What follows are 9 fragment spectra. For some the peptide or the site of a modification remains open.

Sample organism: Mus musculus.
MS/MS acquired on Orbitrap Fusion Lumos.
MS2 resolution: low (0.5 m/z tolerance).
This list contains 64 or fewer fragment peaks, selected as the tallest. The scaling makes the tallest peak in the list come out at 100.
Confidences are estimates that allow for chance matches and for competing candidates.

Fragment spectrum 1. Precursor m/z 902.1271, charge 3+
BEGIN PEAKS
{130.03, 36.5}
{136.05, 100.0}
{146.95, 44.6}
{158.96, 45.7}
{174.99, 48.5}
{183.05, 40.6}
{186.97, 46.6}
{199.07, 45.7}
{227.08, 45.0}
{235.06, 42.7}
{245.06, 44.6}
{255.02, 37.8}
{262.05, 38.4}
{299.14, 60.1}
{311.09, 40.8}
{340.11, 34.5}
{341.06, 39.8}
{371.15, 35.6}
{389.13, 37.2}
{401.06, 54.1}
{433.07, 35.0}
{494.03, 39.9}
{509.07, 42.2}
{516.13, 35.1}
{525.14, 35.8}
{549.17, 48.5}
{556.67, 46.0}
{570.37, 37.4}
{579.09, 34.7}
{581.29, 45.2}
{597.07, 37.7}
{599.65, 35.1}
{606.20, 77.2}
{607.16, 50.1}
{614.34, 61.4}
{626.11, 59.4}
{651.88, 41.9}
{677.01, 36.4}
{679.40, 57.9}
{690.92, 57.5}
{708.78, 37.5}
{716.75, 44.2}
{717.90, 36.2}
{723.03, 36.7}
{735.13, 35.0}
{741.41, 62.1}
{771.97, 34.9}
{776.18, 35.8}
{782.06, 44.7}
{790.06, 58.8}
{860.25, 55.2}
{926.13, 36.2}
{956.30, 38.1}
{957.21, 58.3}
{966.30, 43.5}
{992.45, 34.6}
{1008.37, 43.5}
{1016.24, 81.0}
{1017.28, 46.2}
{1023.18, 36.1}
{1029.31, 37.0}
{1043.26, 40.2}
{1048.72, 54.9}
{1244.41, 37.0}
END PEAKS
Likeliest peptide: no peptide assigned

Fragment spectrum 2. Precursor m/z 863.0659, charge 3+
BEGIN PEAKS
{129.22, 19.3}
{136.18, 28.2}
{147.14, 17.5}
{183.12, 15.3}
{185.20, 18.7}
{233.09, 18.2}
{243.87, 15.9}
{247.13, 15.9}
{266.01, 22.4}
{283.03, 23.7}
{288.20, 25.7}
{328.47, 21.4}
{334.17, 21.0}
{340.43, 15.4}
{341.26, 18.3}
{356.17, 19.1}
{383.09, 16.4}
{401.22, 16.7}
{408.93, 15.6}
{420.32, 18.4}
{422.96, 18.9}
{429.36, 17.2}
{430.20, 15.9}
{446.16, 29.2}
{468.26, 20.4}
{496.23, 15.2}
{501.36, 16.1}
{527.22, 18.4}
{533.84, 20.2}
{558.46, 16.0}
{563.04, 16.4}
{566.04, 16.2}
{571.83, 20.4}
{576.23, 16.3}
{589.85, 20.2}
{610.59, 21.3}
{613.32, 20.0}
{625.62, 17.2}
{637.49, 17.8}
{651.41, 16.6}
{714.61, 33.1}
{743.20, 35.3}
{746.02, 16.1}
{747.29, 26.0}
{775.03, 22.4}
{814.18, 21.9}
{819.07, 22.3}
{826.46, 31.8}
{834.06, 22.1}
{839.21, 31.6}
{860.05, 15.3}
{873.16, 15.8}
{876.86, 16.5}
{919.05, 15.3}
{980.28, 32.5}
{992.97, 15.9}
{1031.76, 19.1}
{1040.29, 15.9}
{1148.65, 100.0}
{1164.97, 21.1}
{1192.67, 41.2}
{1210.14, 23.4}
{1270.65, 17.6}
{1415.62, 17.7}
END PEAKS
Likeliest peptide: no reliable match

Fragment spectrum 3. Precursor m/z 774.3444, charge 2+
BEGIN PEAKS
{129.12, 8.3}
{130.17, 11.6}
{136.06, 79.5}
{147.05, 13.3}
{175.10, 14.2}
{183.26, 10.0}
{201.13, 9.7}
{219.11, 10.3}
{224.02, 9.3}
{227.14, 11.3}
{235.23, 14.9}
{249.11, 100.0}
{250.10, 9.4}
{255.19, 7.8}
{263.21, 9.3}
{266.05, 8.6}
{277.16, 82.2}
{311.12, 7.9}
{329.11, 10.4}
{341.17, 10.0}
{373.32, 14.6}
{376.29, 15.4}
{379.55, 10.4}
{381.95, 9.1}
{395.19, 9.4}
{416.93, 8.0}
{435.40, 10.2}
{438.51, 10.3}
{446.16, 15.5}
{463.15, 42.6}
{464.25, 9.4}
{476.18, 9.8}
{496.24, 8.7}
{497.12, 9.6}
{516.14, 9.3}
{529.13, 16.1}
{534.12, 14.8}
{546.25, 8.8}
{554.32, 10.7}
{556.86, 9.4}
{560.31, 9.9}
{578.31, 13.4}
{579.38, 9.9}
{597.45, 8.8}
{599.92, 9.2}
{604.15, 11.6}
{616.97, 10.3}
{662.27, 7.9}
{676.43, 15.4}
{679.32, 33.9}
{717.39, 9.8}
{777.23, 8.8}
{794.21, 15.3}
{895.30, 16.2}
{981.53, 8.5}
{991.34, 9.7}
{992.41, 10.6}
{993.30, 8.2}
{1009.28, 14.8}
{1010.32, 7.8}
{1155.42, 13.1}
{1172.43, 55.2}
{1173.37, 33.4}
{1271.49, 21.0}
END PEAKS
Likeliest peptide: no reliable match

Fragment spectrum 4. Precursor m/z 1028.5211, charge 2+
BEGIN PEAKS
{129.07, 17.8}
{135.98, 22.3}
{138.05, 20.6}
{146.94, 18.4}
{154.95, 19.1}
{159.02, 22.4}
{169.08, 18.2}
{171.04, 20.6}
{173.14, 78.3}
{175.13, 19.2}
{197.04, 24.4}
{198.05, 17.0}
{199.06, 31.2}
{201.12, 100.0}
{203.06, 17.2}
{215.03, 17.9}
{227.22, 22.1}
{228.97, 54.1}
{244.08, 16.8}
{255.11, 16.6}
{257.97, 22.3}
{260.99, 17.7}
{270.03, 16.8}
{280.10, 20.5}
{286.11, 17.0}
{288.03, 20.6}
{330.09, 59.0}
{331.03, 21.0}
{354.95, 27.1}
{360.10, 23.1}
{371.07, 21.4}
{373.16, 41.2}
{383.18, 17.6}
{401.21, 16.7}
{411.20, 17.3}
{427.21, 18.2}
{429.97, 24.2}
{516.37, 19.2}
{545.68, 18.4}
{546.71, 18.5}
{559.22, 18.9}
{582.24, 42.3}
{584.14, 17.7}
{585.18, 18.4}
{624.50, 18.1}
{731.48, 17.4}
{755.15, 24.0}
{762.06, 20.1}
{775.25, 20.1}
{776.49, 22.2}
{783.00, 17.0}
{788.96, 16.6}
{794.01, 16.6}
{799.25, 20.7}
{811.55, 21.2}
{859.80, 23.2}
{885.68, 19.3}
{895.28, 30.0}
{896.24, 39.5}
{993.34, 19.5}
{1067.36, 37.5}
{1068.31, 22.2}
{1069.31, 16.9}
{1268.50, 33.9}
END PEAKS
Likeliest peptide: unknown

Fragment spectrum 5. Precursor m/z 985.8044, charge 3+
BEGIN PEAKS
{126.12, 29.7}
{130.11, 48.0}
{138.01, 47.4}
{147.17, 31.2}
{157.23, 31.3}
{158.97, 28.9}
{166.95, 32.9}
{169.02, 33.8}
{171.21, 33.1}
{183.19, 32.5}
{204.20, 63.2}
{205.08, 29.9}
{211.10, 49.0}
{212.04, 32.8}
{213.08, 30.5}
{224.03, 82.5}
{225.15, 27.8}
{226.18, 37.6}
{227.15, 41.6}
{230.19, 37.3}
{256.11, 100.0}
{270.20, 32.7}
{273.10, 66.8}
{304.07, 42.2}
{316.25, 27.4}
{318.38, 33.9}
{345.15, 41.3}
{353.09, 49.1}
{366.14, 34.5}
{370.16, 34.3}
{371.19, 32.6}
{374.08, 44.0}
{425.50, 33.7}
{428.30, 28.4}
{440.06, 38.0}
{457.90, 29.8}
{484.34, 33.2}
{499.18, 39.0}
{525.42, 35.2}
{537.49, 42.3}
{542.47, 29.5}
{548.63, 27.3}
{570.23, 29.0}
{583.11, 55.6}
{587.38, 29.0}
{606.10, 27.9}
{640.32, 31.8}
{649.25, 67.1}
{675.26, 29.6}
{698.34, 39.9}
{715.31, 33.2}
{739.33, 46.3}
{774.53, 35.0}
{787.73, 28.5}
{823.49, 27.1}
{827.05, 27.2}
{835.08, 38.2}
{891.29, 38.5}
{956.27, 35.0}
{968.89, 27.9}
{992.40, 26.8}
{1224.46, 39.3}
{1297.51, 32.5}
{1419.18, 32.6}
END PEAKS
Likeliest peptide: unidentified

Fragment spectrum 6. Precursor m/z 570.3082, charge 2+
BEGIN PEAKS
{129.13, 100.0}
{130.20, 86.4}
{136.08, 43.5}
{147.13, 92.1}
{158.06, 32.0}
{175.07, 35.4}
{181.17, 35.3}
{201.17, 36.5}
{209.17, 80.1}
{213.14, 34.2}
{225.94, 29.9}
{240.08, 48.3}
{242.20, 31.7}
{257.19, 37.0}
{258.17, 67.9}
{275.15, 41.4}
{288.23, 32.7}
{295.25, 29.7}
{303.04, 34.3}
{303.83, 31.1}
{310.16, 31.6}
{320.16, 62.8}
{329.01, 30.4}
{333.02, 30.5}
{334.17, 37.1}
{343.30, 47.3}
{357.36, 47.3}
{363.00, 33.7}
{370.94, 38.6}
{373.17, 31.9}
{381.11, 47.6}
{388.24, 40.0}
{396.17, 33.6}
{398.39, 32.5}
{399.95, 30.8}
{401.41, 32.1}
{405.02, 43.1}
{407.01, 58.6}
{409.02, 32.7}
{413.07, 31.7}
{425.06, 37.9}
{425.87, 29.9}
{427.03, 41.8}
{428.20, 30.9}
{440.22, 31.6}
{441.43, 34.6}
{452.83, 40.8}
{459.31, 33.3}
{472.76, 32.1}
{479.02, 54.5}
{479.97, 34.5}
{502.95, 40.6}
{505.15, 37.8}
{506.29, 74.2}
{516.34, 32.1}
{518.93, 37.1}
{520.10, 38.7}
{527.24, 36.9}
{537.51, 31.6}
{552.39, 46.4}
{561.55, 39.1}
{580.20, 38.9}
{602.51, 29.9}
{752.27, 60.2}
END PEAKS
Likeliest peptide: KELT[Phospho]SLLQK (prob. 0.55) or KELTS[Phospho]LLQK (prob. 0.40)
The doubt is over which residue is modified.
Fragment matches (top candidate):
129.13 → y1-18
147.13 → y1
258.17 → b2
752.27 → b6
343.30 → a3
275.15 → y2
388.24 → y3
561.55 → p-18(2+)
257.19 → y2-18

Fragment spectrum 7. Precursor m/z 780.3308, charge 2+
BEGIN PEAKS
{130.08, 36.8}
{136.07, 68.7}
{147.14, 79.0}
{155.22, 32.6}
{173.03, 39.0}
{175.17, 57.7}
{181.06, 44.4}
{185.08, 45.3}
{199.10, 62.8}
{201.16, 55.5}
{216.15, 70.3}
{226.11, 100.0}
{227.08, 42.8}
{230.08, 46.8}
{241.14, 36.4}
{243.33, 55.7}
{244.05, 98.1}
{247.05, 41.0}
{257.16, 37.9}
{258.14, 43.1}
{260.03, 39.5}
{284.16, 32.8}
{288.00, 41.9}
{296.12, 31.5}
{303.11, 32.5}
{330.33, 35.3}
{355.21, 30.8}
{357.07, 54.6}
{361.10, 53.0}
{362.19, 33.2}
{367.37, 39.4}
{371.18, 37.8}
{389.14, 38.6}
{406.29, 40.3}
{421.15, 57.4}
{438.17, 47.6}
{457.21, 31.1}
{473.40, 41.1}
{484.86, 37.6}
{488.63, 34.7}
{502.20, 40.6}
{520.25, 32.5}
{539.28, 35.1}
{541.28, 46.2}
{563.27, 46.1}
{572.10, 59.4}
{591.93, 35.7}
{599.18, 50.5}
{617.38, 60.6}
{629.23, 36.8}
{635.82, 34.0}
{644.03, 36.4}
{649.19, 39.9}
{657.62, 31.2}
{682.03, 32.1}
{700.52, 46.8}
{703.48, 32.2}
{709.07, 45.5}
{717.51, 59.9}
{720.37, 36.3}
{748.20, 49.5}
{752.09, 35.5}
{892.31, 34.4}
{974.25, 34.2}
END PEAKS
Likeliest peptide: unidentified

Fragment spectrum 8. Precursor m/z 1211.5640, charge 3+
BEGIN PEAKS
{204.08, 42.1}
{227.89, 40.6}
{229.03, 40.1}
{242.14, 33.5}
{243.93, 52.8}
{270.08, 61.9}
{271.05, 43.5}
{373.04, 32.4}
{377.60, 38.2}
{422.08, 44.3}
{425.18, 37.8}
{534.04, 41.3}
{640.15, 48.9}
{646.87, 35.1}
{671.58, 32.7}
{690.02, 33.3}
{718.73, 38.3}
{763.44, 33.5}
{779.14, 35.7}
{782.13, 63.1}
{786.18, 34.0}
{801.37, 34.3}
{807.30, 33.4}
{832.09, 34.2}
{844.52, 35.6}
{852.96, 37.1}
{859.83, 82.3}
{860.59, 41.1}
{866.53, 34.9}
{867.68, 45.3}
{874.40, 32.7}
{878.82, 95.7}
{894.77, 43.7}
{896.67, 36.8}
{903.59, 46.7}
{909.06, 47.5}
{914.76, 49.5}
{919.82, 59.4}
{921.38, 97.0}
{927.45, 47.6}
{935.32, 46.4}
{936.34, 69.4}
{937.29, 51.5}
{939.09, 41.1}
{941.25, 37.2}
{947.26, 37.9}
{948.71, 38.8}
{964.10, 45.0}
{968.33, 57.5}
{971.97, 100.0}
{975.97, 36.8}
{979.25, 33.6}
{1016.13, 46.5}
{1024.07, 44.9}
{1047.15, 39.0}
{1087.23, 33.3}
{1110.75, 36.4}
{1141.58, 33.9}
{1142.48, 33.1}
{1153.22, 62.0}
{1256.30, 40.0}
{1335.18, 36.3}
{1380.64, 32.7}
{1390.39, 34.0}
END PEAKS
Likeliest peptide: not identified

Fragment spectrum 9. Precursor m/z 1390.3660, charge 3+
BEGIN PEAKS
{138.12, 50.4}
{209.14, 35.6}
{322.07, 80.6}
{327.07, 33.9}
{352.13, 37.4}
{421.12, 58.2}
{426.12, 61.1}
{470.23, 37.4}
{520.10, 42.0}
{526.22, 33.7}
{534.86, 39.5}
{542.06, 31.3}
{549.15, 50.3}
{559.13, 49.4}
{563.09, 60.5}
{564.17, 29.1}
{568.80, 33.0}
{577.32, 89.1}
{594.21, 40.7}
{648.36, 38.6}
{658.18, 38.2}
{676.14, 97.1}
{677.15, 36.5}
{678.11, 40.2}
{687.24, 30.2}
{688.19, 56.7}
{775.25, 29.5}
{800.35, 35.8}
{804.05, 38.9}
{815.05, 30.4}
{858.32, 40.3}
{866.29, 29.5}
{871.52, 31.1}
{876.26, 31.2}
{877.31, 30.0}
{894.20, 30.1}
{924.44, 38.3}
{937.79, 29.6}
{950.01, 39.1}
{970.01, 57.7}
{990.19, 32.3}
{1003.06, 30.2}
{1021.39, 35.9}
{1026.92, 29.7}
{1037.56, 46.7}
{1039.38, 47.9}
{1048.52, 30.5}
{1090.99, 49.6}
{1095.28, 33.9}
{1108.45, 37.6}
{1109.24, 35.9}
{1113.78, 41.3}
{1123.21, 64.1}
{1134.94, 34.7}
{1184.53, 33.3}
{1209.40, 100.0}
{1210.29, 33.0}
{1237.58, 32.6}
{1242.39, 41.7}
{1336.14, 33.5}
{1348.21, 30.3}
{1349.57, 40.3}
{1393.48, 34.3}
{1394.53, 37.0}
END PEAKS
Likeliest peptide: unknown